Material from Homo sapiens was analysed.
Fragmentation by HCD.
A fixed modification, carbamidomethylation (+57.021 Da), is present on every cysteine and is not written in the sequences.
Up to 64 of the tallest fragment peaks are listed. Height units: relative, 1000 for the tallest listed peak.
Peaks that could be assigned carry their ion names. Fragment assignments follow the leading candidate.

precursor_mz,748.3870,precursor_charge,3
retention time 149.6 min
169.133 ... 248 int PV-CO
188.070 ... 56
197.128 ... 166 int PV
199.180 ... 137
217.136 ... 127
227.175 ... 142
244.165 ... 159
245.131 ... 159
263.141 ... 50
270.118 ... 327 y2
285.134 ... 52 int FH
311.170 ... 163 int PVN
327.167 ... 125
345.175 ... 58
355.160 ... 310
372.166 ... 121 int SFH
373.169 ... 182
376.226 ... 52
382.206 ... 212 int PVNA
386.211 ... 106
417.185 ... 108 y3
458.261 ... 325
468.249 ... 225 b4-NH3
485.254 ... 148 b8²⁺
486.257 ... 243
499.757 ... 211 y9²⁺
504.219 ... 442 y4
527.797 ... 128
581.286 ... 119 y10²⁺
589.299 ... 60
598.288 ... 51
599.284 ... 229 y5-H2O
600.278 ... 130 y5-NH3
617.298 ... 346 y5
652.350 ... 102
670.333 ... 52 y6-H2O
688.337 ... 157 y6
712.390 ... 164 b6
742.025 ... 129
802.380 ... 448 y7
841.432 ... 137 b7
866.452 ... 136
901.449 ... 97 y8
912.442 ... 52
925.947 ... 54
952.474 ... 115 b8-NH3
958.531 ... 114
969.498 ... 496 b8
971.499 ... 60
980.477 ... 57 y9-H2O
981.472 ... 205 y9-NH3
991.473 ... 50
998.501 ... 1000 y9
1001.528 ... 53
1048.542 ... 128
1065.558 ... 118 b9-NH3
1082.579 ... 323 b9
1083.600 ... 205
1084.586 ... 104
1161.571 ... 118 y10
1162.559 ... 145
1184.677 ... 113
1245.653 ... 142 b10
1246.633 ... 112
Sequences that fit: {"LKENNIEQIYPVNAISFHN": "secure"}
Bonds covered: 12 of 18
Species: Homo sapiens
Precursor neutral mass: 2242.139 Da
Stretches of unproven order: L1-I6, H18-N19